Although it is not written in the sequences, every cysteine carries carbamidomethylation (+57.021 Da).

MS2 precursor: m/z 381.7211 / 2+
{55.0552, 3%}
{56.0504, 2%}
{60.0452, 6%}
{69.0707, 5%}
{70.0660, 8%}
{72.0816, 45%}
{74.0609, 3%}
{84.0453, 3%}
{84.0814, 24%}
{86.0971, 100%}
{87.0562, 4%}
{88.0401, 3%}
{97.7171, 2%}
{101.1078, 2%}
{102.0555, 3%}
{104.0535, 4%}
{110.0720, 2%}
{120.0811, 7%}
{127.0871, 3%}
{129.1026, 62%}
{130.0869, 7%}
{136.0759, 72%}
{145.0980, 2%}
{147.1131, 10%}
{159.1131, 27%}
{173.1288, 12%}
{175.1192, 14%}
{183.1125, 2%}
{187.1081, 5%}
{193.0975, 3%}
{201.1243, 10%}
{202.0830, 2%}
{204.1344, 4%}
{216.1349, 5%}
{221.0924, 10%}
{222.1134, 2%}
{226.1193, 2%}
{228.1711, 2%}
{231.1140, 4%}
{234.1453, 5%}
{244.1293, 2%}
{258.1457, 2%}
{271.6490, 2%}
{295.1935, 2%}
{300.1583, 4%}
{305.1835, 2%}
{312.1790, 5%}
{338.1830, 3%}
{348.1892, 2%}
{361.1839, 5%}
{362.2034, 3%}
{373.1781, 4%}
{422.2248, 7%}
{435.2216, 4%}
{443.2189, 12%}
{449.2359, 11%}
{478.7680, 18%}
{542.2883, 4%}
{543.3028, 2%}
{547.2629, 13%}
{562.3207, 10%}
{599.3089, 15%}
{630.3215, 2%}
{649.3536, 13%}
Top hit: ISLSGTGK
P(correct): 0.99
Modifications: none; Formula: C32H59N9O12; Monoisotopic mass: 761.4283 Da; Intensity explained: 45%; Cleavages seen: 7 of 7; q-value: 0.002; Protein: Small ribosomal subunit protein uS4 (rpsD, P66562); Taxon: Staphylococcus aureus; Specificity: one end was not made by the enzyme; Stretches of unproven order: none
Interpreted peaks: 147.1131 is y(1); 204.1344 is y(2); 305.1835 is y(3); 362.2034 is y(4); 449.2359 is y(5); 562.3207 is y(6); 649.3536 is y(7); 201.1243 is b(2); 129.1026 is y(1)-H2O; 130.0869 is y(1)-NH3; 187.1081 is y(2)-NH3; 183.1125 is b(2)-H2O; 173.1288 is a(2); 258.1457 is int LSG; 60.0452 is Imm-S; 74.0609 is Imm-T; 84.0814 is Imm-K-NH3; 86.0971 is Imm-L/I; 101.1078 is Imm-K

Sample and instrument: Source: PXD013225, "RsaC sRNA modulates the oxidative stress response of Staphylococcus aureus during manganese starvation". Sample source (organism): Staphylococcus aureus. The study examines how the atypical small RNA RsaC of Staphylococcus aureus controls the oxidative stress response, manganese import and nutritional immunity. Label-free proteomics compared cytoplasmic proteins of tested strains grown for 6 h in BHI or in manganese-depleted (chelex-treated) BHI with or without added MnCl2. The sample: material: cytoplasmic proteins; method: label-free nanoLC-MS/MS. Digestion protease: trypsin.